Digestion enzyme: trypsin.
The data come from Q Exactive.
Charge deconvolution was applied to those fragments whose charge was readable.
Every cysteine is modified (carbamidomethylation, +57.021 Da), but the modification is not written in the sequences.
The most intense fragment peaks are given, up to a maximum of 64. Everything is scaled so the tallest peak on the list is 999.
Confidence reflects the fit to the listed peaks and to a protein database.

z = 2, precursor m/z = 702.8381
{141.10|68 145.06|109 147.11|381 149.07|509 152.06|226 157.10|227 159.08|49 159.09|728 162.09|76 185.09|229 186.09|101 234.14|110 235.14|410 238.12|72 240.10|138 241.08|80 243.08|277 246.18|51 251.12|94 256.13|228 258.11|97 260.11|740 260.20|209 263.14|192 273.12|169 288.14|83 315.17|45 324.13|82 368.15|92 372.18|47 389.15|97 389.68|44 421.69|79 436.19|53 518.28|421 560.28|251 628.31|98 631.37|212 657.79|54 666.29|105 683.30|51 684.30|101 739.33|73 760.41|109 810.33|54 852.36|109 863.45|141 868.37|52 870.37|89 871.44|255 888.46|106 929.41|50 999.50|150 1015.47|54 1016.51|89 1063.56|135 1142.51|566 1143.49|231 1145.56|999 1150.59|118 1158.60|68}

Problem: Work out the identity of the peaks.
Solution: y1 (147.11), y2 (260.20), y4 (518.28), y5 (631.37), y6 (760.41), y7 (888.46), y9 (1145.56), b2 (260.11), b3 (389.15), y7-17 (871.44), y8-17 (999.50), y10-18^2+ (628.31), b2-17 (243.08), b7-17 (870.37)

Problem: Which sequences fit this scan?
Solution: MQEQQEIEELK (very strong, 99%)

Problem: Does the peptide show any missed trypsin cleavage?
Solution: Zero.

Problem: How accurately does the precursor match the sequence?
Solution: Calculation gives m/z 702.8374, hence an error of +1.0 ppm.